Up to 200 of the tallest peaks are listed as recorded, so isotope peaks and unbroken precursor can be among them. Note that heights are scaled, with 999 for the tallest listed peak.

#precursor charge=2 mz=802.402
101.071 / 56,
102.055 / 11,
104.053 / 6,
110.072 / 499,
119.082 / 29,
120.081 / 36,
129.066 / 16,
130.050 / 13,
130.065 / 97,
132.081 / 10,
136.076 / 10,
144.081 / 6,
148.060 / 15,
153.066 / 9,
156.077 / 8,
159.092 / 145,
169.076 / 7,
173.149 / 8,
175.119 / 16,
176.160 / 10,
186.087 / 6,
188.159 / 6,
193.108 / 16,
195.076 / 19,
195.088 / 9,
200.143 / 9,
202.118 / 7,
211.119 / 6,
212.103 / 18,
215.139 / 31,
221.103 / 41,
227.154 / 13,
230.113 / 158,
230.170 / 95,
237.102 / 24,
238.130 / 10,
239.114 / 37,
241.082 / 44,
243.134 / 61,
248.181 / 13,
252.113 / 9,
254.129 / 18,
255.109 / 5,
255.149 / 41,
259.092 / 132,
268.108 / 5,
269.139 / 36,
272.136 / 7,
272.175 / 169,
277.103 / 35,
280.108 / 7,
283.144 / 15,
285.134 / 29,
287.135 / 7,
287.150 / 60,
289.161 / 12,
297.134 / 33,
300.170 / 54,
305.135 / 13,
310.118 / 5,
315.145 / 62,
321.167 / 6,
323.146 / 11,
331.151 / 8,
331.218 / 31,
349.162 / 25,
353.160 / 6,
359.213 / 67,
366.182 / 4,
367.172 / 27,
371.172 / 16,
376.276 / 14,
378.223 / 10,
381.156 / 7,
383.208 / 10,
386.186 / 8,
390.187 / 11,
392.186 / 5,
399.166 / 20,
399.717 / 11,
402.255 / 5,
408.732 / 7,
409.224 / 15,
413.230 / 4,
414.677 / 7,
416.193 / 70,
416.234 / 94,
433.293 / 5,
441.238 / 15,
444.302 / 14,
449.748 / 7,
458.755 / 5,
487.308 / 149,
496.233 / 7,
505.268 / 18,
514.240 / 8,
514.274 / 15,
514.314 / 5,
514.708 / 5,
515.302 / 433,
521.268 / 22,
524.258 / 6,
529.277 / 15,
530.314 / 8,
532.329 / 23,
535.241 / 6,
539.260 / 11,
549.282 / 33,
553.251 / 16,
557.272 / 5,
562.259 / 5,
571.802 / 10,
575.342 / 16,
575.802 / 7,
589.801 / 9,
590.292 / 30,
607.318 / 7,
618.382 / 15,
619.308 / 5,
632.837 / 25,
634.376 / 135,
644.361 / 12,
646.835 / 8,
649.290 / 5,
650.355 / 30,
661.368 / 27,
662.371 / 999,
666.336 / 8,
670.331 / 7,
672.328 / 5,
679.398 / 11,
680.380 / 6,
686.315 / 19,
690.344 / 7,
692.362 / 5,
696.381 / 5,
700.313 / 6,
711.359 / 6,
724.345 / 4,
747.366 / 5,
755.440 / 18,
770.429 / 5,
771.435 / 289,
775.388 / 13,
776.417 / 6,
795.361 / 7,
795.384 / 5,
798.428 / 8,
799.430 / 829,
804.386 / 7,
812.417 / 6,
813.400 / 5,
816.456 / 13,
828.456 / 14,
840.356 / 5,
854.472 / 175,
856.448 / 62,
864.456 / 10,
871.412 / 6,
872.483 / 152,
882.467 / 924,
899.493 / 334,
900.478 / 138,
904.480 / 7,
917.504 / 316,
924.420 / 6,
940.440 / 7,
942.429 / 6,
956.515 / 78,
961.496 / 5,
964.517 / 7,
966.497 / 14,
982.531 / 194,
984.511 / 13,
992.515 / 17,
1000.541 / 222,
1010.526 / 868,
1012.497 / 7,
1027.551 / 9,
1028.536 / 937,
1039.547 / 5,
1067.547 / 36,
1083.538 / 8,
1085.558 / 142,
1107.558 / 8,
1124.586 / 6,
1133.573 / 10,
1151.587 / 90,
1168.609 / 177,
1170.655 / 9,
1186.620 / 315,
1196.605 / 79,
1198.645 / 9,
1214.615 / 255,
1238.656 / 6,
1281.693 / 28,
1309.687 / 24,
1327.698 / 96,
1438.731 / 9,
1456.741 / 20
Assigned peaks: 148.060 is y1 +E, 277.103 is y2 +E, 390.187 is y3 +I, 942.429 is y7, 359.213 is b1 +(tmt)-E, 416.234 is b2 +G, 515.302 is b3 +V, 662.371 is b4 +F, 799.430 is b5 +H, 900.478 is b6 +T, 1028.536 is b7 +Q, 1214.615 is b8 +W, 1327.698 is b9 +I, 1456.741 is b10 +E, 130.050 is y1-H2O, 259.092 is y2-H2O, 686.315 is y5-H2O, 924.420 is y7-H2O, 644.361 is b4-H2O, 882.467 is b6-H2O, 1010.526 is b7-H2O, 1196.605 is b8-H2O, 1309.687 is b9-H2O, 1438.731 is b10-H2O, 331.218 is a1, 487.308 is a3, 634.376 is a4, 771.435 is a5, 872.483 is a6, 1000.541 is a7, 1186.620 is a8, 202.118 is internal TQ-CO, 211.119 is internal HT-CO, 212.103 is internal TQ-H2O, 215.139 is internal IE-CO, 221.103 is internal HT-H2O, 230.113 is internal TQ, 239.114 is internal HT, 243.134 is internal IE, 272.175 is internal WI-CO, 285.134 is internal FH, 287.150 is internal QW-CO, 300.170 is internal WI, 315.145 is internal QW, 349.162 is internal HTQ-H2O, 367.172 is internal HTQ, 416.193 is internal TQW, 514.240 is internal FHTQ, 529.277 is internal TQWI, 553.251 is internal HTQW, 557.272 is internal QWIE, 101.071 is imm Q, 102.055 is imm E, 110.072 is imm H, 120.081 is imm F, 159.092 is imm W, 230.170 is tag ion
ID: (tmt)-EGVFHTQWIEE
Reliability: 0.99
Other contenders: none close
Formula: C71[13C]4H107N16[15N]O22
Monoisotopic mass: 1602.7881 Da
Share of listed intensity explained: 74%
Cleavages seen: 10 of 10
Species: Staphylococcus aureus
Precursor neutral mass: 1602.789 Da
Stretches of unproven order: none

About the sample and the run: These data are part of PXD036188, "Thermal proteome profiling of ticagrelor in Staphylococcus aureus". Sampled organism(s): Staphylococcus aureus. Experimental condition: tmt mix: ticagrelor doses and temperatures (2D thermal proteome profiling). Digestion was done with trypsin. The instrument used was Q Exactive.